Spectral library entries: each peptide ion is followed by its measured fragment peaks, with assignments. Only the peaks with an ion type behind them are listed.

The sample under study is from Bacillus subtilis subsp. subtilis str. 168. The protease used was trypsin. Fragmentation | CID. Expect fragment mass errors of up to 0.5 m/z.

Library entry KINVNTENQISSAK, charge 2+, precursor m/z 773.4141
```
• 1091.56 100% (y10)
• 764.67 81% (parent-H2O 2+)
• 1304.70 64% (y12)
• 977.50 33% (y9)
• 1417.84 30% (y13)
• 747.52 28% (y7)
• 1092.56 27% (y10 isotope)
• 876.53 25% (y8)
• 1190.67 25% (y11)
• 392.18 23% (y4)
• 1154.53 20% (b10)
• 1305.72 18% (y12 isotope)
• 569.38 16% (b5)
• 978.46 16% (y9 isotope)
• 1241.80 14% (b11)
• 552.39 14% (b5-NH3)
• 505.30 14% (y5)
• 427.28 13% (a4)
• 700.57 13% (b13 2+ or y13-H2O 2+)
• 1041.64 12% (b9)
• 709.42 12% (y13 2+)
• 1399.71 12% (b13)
• 1191.84 11% (y11 isotope)
• 1074.51 11% (y10-NH3)
• 455.37 11% (b4)
• 799.43 11% (b7)
• 1418.78 10% (y13 isotope)
• 729.48 10% (y7-H2O)
• 748.58 9% (y7 isotope)
• 913.55 9% (b8)
• 457.29 8% (b8 2+)
```
Confidence in the match: confident

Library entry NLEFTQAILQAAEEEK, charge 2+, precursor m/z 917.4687
```
• 804.35 100% (y7 or b7)
• 1030.61 71% (y9)
• 676.31 67% (y6)
• 1101.72 56% (y10)
• 1229.76 44% (y11)
• 899.62 41% (b8-H2O)
• 787.41 40% (b7-NH3 or y7-NH3)
• 605.34 40% (y5 or b5)
• 534.23 38% (y4)
• 1300.86 37% (b12)
• 900.57 30% (b8-H2O isotope)
• 1330.82 26% (y12)
• 1477.83 26% (y13)
• 1031.68 26% (y9 isotope)
• 1102.70 23% (y10 isotope)
• 1013.66 22% (b9-NH3 or y9-NH3)
• 786.45 21% (b7-H2O or y7-H2O)
• 1158.62 20% (b10)
• 1230.82 19% (y11 isotope)
• 1687.87 18% (b15)
• 1301.75 18% (b12 isotope)
• 1331.87 15% (y12 isotope)
• 1012.69 15% (b9-H2O or y9-H2O)
• 1429.77 15% (b13)
• 1478.94 14% (y13 isotope)
• 677.31 14% (y6 isotope)
• 516.27 13% (y4-H2O or y9 2+)
• 1689.00 13% (b15 isotope)
• 1159.71 12% (b10 isotope)
• 405.30 12% (y3)
• 1606.98 11% (y14)
• 1430.91 11% (b13 isotope)
• 387.15 10% (y3-H2O)
• 1558.82 9% (b14)
• 1212.69 9% (b11-NH3 or y11-NH3)
• 504.45 9% (b4)
• 733.51 8% (b6)
• 357.19 8% (b3)
```
Confidence in the match: confident

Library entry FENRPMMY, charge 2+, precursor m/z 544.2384
```
• 453.82 100% (b7 2+)
• 906.45 95% (b7)
• 811.44 77% (y6)
• 775.42 53% (b6)
• 535.41 41% (parent-H2O 2+)
• 313.14 26% (y2)
• 182.04 20% (y1)
• 277.10 17% (b2)
• 249.11 14% (a2)
• 907.53 12% (b7 isotope)
• 812.51 10% (y6 isotope)
• 697.54 9% (y5)
• 776.52 5% (b6 isotope)
• 519.30 5% (a4)
• 940.56 5% (y7)
• 388.31 4% (b6 2+)
• 444.40 3% (y3)
• 165.04 3% (y1-NH3)
```
Confidence in the match: confident

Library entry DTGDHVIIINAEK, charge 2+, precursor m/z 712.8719
```
• 703.69 100% (parent-H2O 2+)
• 800.51 74% (y7)
• 655.36 64% (y12 2+)
• 625.22 37% (b6)
• 518.90 27% (y9 2+)
• 851.42 25% (b8)
• 899.50 24% (y8)
• 574.34 22% (y5)
• 687.46 21% (y6)
• 1278.71 18% (b12)
• 461.13 17% (y4)
• 526.24 16% (b5)
• 801.57 16% (y7 isotope)
• 1036.66 15% (y9)
• 964.63 14% (b9)
• 688.57 11% (y6 isotope)
• 738.43 11% (b7)
• 607.29 10% (b6-H2O)
• 1149.74 8% (b11)
```
Confidence in the match: confident